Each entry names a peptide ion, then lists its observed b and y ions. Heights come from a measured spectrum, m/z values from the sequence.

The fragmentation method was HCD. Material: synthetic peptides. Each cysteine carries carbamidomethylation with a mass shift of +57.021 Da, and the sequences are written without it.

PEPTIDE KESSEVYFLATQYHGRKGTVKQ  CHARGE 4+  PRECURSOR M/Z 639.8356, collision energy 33
147.076	89	y1
173.092	5	b3^2
258.145	6	b2
275.171	20	y2
374.240	3	y3
412.195	3	b7^2
468.257	7	y12^3
491.936	7	y13^3
505.796	15	y9^2
532.309	5	y5
561.251	24	b5
587.328	20	y10^2
651.357	16	y11^2
660.320	72	b6
675.678	6	b17^3
701.881	55	y12^2
728.367	22	b19^3
737.400	100	y13^2
793.942	56	y14^2
823.383	57	b7
867.476	33	y15^2
873.526	10	y8
949.008	10	y16^2
970.452	25	b8
998.542	5	y17^2
1010.585	10	y9
1173.649	7	y10

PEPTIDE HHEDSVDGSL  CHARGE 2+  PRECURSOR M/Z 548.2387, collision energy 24
132.102	42	y1
219.134	54	y2
275.125	9	b2
276.155	17	y3
353.151	8	b6^2
391.182	20	y4
410.665	26	b7^2
439.175	87	b8^2
482.691	100	b9^2
519.195	7	b4
606.227	13	b5
705.295	51	b6
820.322	58	b7
877.344	72	b8
964.375	59	b9

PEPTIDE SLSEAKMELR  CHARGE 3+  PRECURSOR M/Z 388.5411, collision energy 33
175.119	24	y1
201.123	18	b2
288.203	52	y2
338.694	14	y5^2
374.213	27	y6^2
417.246	28	y3
438.734	4	y7^2
482.250	38	y8^2
538.792	2	y9^2
548.286	100	y4
676.381	36	y5
747.418	53	y6
876.461	4	y7
963.493	2	y8

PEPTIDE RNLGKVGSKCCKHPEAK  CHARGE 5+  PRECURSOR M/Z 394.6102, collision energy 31
147.113	29	y1
218.150	51	y2
222.626	100	y4^2
271.151	66	b2
291.156	6	y5^2
334.714	17	b6^2
347.193	16	y3
384.235	30	b3
415.534	7	y10^3
434.541	25	y11^3
435.219	13	y7^2
441.257	79	b4
444.245	52	y4
467.564	13	y12^3
470.788	14	b9^2
510.262	6	y13^3
515.234	15	y8^2
569.352	60	b5
579.281	8	y9^2
581.304	7	y5
651.308	28	y11^2
694.866	10	b12^2
700.842	10	y12^2

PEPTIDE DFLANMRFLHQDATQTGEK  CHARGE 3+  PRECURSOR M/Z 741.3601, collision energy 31
147.113	56	y1
263.103	95	b2
276.155	5	y2
333.177	19	y3
376.187	28	b3
434.225	30	y4
447.224	5	b4
489.230	5	y9^2
498.242	21	b8^2
557.760	28	y10^2
562.283	5	y5
614.302	5	y11^2
623.313	19	b10^2
663.331	19	y6
687.343	16	b11^2
687.836	19	y12^2
734.368	35	y7
744.856	16	b12^2
765.887	9	y13^2
780.375	7	b13^2
831.407	21	y14^2
848.408	5	b7
849.395	49	y8
888.428	53	y15^2
894.928	9	b15^2
923.947	100	y16^2
973.963	12	b17^2
977.453	37	y9
980.489	56	y17^2
995.477	47	b8
1038.484	5	b18^2
1108.561	35	b9
1114.512	19	y10
1245.620	14	b10